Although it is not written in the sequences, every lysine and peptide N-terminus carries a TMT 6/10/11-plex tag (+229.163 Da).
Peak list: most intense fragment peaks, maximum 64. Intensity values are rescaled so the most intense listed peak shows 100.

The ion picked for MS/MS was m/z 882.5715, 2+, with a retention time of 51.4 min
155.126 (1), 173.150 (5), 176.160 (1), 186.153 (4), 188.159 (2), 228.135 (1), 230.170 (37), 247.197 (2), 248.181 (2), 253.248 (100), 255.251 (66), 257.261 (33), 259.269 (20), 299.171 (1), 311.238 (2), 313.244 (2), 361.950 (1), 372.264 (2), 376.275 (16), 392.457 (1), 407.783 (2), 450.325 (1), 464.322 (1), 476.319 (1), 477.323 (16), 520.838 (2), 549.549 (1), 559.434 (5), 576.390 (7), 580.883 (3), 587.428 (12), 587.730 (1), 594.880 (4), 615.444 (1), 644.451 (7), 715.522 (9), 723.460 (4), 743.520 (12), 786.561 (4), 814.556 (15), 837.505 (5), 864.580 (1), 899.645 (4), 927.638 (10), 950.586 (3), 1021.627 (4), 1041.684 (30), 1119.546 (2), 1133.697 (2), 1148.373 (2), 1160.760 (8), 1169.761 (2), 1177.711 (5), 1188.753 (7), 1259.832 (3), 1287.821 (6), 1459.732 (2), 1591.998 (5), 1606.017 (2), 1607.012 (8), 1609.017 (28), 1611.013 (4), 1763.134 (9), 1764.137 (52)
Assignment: KGVAINFVTK
Match confidence: firm, 99%
PTMs: only the fixed ones | Chemical formula: C74[13C]12H145N16[15N]3O19 | Theoretical neutral mass: 1763.1278 Da | Precursor error: +0.4 ppm | Bonds covered: 9 of 9 | Protein: RNA helicase (KIW84_013648, Q8H1A5) | Residues: 376-385 | Organism: Pisum sativum | Stretches of unproven order: none
Ion assignments:
internal GVA: 228.135
intact tag: 230.170
internal AIN: 299.171
y1: 376.275
b5 2+: 464.322
y2: 477.323
a1: 559.434
y3: 576.390
b1: 587.428
b7 2+: 594.880
b2: 644.451
a3: 715.522
y4: 723.460
b3: 743.520
a4: 786.561
b4: 814.556
y5: 837.505
a5: 899.645
b5: 927.638
y6: 950.586
y7: 1021.627
b6: 1041.684
a7: 1160.760
y9: 1177.711
b7: 1188.753
a8: 1259.832
b8: 1287.821
prec: 1764.137

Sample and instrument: The origin of the sample is Lathyrus oleraceus subsp. oleraceus. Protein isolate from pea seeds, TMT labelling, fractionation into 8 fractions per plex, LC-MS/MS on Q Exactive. Digestion of the proteins employed trypsin. The peptides were measured on Q Exactive.